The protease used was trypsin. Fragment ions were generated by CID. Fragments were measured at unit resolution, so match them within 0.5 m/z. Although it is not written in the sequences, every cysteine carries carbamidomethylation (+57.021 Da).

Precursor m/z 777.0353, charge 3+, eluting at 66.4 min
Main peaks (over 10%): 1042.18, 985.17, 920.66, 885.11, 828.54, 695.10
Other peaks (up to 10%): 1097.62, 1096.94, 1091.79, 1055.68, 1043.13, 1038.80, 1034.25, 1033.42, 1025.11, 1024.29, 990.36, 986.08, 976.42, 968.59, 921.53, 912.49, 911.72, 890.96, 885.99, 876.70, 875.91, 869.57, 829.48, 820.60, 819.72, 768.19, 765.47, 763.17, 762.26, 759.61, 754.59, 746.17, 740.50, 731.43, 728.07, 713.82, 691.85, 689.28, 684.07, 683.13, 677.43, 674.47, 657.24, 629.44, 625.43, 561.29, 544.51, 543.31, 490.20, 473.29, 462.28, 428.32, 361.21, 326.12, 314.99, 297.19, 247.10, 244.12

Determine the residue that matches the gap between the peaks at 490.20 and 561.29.
Gap 71.09: alanine (A), residue mass 71.04.

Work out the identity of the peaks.
* 462.28 = y4+
* 625.43 = y5+
* 713.82 = y12++
* 828.54 = y14++
* 885.11 = y15++
* 920.66 = y16++
* 985.17 = y17++
* 1042.18 = y18++
* 695.10 = y18+++
* 1091.79 = y19++
* 490.20 = b4+
* 561.29 = b5+
* 674.47 = b6+

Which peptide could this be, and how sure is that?
FVNEALDNNEQSVEDYK[Label:13C(6)15N(2)]NGK[Label:13C(6)15N(2)]
Confidence: 0.99
Could also be: nothing close

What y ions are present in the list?
y4, y5, y12, y14, y15, y16, y17, y18 and y19.

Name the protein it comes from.
Aspartyl/glutamyl-tRNA(Asn/Gln) amidotransferase subunit B (gatB, A6QIC7), residues 421 to 440.

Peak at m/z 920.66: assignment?
The peak at m/z 920.66 is assigned to y16++, which represents the last 16 residues (ALDNNEQSVEDYKNGK), charge 2+.

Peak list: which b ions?
b4, b5 and b6.